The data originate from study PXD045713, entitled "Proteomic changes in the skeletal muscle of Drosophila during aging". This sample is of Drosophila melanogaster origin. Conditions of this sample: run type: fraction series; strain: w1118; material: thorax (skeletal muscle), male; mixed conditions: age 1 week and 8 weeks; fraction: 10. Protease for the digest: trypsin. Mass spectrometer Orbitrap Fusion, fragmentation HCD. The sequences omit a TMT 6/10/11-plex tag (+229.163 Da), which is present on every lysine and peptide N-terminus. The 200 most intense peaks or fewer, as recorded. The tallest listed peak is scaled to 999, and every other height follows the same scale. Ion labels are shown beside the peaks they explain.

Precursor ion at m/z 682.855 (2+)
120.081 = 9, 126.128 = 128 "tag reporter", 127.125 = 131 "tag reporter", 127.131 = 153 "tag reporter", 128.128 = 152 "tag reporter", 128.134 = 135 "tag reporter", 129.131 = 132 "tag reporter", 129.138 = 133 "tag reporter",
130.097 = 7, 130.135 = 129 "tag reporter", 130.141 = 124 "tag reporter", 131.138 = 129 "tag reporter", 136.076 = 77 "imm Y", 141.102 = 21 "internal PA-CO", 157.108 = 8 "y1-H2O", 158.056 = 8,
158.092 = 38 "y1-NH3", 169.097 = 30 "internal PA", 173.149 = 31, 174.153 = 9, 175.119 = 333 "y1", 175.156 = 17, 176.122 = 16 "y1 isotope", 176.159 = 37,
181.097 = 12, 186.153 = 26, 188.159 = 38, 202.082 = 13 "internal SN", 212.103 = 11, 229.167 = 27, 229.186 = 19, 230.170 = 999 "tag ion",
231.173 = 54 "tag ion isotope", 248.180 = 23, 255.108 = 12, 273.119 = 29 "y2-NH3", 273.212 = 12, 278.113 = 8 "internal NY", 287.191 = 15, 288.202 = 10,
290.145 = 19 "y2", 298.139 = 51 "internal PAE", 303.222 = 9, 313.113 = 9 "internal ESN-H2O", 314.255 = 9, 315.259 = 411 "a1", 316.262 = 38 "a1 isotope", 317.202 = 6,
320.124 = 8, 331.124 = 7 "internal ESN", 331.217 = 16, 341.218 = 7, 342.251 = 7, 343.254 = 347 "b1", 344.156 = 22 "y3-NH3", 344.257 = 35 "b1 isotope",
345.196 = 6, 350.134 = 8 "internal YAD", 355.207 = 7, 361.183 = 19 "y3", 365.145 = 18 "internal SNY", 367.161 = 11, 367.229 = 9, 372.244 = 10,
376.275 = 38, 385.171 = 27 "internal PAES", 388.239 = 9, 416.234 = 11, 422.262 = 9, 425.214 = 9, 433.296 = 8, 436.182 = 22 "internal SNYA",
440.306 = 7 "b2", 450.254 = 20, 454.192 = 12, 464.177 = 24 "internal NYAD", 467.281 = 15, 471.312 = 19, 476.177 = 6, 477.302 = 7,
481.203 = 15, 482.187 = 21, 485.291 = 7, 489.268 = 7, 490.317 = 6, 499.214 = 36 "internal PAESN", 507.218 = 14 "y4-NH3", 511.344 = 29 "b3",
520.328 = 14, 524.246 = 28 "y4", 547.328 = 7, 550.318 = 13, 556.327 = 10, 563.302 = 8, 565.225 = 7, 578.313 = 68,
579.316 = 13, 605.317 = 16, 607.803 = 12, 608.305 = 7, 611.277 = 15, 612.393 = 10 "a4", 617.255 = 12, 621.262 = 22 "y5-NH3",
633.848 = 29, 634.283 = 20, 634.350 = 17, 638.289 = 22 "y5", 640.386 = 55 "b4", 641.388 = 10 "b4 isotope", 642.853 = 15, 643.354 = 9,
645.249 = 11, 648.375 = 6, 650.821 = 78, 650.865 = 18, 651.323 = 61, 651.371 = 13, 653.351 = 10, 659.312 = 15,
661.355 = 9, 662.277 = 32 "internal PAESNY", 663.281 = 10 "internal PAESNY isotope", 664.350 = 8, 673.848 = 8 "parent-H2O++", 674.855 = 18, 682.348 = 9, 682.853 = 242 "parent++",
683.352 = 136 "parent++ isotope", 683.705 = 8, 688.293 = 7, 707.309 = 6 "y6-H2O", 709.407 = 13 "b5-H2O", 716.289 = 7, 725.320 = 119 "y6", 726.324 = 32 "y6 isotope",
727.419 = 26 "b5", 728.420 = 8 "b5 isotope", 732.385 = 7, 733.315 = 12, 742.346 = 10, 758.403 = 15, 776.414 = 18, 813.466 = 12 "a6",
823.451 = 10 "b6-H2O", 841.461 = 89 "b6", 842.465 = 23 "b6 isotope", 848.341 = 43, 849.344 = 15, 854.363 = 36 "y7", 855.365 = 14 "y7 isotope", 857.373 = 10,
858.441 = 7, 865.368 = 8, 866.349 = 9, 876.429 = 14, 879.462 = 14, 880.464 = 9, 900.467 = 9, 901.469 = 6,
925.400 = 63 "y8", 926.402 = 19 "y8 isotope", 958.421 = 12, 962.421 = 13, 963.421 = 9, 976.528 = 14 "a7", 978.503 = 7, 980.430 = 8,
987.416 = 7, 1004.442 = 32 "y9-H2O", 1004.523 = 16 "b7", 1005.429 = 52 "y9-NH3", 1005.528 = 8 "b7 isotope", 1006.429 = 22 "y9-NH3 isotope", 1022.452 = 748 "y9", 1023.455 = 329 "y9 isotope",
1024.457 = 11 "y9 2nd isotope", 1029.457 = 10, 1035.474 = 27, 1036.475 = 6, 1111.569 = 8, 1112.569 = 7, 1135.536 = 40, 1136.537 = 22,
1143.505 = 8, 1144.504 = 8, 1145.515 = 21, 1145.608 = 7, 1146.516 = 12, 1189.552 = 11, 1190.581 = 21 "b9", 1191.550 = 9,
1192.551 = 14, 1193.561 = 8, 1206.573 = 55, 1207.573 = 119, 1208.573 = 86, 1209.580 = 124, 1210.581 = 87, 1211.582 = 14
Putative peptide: IPAESNYADR (prob. 99%)
Molecular formula: C56[13C]4H94N15[15N]O20; Matched intensity: 75%; Backbone bonds with an ion: 9 of 9; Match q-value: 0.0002; Measured neutral mass: 1363.695 Da